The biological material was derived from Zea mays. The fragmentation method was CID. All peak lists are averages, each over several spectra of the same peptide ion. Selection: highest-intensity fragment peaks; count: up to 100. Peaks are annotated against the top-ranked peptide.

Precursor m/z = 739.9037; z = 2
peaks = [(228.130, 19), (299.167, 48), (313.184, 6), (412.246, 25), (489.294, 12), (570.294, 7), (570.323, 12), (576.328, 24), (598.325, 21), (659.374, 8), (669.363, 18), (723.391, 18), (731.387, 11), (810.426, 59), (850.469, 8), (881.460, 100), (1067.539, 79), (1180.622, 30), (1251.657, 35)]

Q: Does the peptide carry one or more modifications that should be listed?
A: None.

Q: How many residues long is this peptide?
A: Residues: 13.

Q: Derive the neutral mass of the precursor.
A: Mass (neutral) 1477.793 Da, computed as (m/z − 1.00728) × 2.

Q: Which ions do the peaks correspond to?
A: 228.130 -> b2 | 299.167 -> b3 | 313.184 -> int. QAL | 412.246 -> b4 | 489.294 -> y4 | 570.323 -> a5 | 576.328 -> y5 | 598.325 -> b5 | 669.363 -> b6 | 723.391 -> y6 | 731.387 -> parent-NH3++ | 810.426 -> y7 | 881.460 -> y8 | 1067.539 -> y9 | 1180.622 -> y10 | 1251.657 -> y11

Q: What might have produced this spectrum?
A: VQALWASFSTQLK
Match confidence: 99%
Could also be: none

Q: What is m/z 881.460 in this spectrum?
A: m/z 881.460 is identified as y8, representing the last 8 residues (ASFSTQLK), charge 1+.

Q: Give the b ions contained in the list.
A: b2, b3, b4, b5 and b6.

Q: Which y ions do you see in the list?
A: y4, y5, y6, y7, y8, y9, y10 and y11.